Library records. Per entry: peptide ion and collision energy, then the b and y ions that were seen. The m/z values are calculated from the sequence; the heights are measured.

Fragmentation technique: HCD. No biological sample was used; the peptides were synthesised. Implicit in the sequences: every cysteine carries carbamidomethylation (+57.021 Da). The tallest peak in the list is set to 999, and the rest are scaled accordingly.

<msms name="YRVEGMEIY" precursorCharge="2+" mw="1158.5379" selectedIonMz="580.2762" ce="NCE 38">
<moz>182.081 295.165 320.172 419.240 548.283 605.304 736.345 865.387 978.471</moz>
<int>321 44 44 11 104 123 241 999 47</int>
<label>"y1" "y2" "b2" "b3" "b4" "b5" "b6" "b7" "b8"</label>
</msms>

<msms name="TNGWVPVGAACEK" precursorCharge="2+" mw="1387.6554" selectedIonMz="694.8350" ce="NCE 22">
<moz>147.113 216.098 273.119 276.155 416.205 436.186 459.199 465.739 507.223 558.267 558.779 578.260 587.290 635.282 644.311 655.320 734.350 754.388 811.410 831.403 882.447 930.471 953.484 1116.551 1173.572 1242.557</moz>
<int>7 61 53 4 24 12 141 6 21 259 4 7 7 50 3 8 10 15 4 999 11 194 4 24 71 4</int>
<label>"y1" "b2" "b3" "y2" "y8++" "y3" "b4" "y9++" "y4" "b5" "y10++" "y5" "y11++" "y6" "y12++" "b6" "y7" "b7" "b8" "y8" "b9" "y9" "b10" "y10" "y11" "b12"</label>
</msms>

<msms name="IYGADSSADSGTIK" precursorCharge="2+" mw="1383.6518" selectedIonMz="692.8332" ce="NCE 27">
<moz>147.113 260.197 277.155 334.176 361.245 405.213 418.266 433.217 505.298 520.240 526.249 554.759 607.272 620.325 636.291 691.362 694.304 778.394 865.426 880.368 980.453 1051.490 1108.512 1125.469 1271.575</moz>
<int>18 15 259 200 10 37 23 5 108 39 2 16 7 58 239 86 2 138 228 5 316 117 999 2 122</int>
<label>"y1" "y2" "b2" "b3" "y3" "b4" "y4" "y9++" "y5" "b5" "y11++" "y12++" "b6" "y6" "y13++" "y7" "b7" "y8" "y9" "b9" "y10" "y11" "y12" "b12" "y13"</label>
</msms>

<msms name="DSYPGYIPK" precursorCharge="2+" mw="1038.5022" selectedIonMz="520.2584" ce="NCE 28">
<moz>147.113 203.066 244.166 337.697 357.250 366.130 419.229 463.182 520.313 577.334 674.387 683.267 796.351 837.451 924.483</moz>
<int>18 79 263 316 35 14 119 4 14 82 999 8 6 99 3</int>
<label>"y1" "b2" "y2" "y6++" "y3" "b3" "y7++" "b4" "y4" "y5" "y6" "b6" "b7" "y7" "y8"</label>
</msms>

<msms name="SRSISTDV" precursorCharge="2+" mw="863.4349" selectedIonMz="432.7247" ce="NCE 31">
<moz>118.086 233.113 244.140 266.148 331.172 334.161 444.257 531.289 632.336 747.363</moz>
<int>355 239 37 39 68 16 235 201 194 999</int>
<label>"y1" "y2" "b2" "b5++" "b3" "y3" "b4" "b5" "b6" "b7"</label>
</msms>

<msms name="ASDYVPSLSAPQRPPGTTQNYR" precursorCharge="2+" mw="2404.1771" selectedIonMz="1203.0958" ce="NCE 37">
<moz>175.119 274.103 338.182 437.167 452.225 681.331 707.863 735.373 786.898 839.401 843.440 935.482 985.016 1033.506 1034.508 1066.548 1372.686</moz>
<int>460 873 165 391 95 64 155 85 84 104 115 285 91 999 522 999 197</int>
<label>"y1" "b3" "y2" "b4" "y3" "y5" "y12++" "b14++" "y14++" "y7" "y15++" "y17++" "y18++" "y9" "b20++" "y19++" "b13"</label>
</msms>

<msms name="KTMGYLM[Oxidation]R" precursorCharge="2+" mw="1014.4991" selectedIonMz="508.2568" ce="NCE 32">
<moz>175.119 230.150 361.190 435.238 581.275 598.302 655.323 786.364 841.395 887.411</moz>
<int>550 170 58 91 69 76 497 788 57 999</int>
<label>"y1" "b2" "b3" "y3" "b5" "y4" "y5" "y6" "b7" "y7"</label>
</msms>

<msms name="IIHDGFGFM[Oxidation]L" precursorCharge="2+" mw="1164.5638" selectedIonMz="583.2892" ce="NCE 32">
<moz>132.102 227.175 279.137 364.234 370.690 426.206 444.224 479.261 517.742 536.283 683.351 740.373 802.344 887.441 939.403 1034.476 1052.487</moz>
<int>115 42 388 221 20 29 38 101 14 89 169 863 37 999 28 97 15</int>
<label>"y1" "b2" "y2" "b3" "b7++" "y3" "b8++" "b4" "b9++" "b5" "b6" "b7" "y7" "b8" "y8" "b9" "y9"</label>
</msms>

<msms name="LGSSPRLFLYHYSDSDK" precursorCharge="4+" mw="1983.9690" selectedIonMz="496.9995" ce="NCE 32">
<moz>147.113 171.113 258.145 262.140 299.669 349.172 357.651 426.180 429.745 464.199 507.712 547.607 551.231 564.254 576.618 598.331 605.628 613.628 624.636 636.348 637.788 694.330 711.415 714.294 761.396 772.381 818.910 820.907 851.353 858.483 864.423 971.567 1014.416 1127.500 1134.631 1274.569</moz>
<int>192 97 8 58 3 223 4 276 16 51 59 35 210 11 44 18 194 9 999 3 7 7 3 379 3 4 2 33 142 173 82 15 37 5 6 2</int>
<label>"y1" "b2" "b3" "y2" "b6++" "y3" "y6++" "y7++" "b8++" "y4" "y8++" "y13+++" "y5" "y9++" "y14+++" "b6" "y15+++" "b16+++" "y16+++" "b11++" "y10++" "y11++" "b7" "y6" "b13++" "y12++" "b14++" "y13++" "y7" "b8" "y14++" "b9" "y8" "y9" "b10" "y10"</label>
</msms>

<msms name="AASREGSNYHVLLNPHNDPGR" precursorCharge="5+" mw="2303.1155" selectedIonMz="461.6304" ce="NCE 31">
<moz>143.081 175.119 329.193 348.165 378.200 396.691 444.220 453.712 456.909 510.254 511.264 515.257 549.278 558.263 566.797 572.279 597.296 616.331 643.318 684.860 695.322 721.354 792.375 906.418</moz>
<int>149 116 999 121 17 181 139 218 131 74 77 38 72 289 122 139 79 154 51 56 65 156 103 39</int>
<label>"b2" "y1" "y3" "y6++" "y10+++" "y7++" "y4" "y8++" "y12+++" "y9++" "y13+++" "b5" "y14+++" "y5" "y10++" "b6" "y16+++" "y11++" "b12++" "y12++" "y6" "y19+++" "y7" "y8"</label>
</msms>

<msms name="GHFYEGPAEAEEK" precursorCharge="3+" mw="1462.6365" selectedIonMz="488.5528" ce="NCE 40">
<moz>147.113 195.088 203.103 276.155 342.156 387.187 405.198 430.190 476.235 480.219 505.219 605.278 634.262 676.315 691.283 773.368</moz>
<int>540 999 26 393 914 490 156 43 381 46 137 341 63 479 434 105</int>
<label>"y1" "b2" "y3++" "y2" "b3" "y7++" "y3" "b8++" "y4" "y9++" "b4" "y5" "b5" "y6" "b6" "y7"</label>
</msms>